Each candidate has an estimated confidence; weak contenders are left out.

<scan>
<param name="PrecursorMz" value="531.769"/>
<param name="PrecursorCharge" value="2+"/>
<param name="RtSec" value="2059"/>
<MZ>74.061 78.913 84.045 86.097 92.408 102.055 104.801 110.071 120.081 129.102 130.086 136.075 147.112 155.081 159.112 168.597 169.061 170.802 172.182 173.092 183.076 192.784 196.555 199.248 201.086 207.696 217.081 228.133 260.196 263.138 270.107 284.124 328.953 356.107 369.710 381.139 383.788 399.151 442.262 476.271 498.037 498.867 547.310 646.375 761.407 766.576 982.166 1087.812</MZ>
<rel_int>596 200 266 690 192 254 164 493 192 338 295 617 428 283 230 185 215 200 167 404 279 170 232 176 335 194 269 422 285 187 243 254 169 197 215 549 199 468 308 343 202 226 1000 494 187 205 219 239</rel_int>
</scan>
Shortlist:
* EATDVASEIK (very strong, 99%)
Mods: none; Molecular formula: C44H75N11O19; Theoretical neutral mass: 1061.5241 Da; Intensity explained: 47%; Bond coverage: 7 of 9; Protein: Nucleolar protein 56 (NOP56, A0A671U415); Residues: 428-437; Precursor neutral mass: 1061.523 Da; Order taken from the database: E1-A2, S7-E8
Matched peaks: y(1)+ at 147.112 | y(2)+ at 260.196 | y(4)+ at 476.271 | y(5)+ at 547.310 | y(6)+ at 646.375 | y(7)+ at 761.407 | b(2)+ at 201.086 | y(1)-H2O+ at 129.102 | y(1)-NH3+ at 130.086 | b(2)-H2O+ at 183.076 | b(3)-H2O+ at 284.124 | b(4)-H2O+ at 399.151 | a(1)+ at 102.055 | a(2)+ at 173.092 | imm(T) at 74.061 | imm(E-H2O) at 84.045 | imm(L/I) at 86.097

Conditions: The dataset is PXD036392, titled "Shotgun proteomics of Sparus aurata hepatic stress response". The sample is from Sparus aurata. Experimental condition: material: liver; trial: net handling; time: 45 days. Enzyme used for proteolysis: trypsin. Instrument | Q Exactive.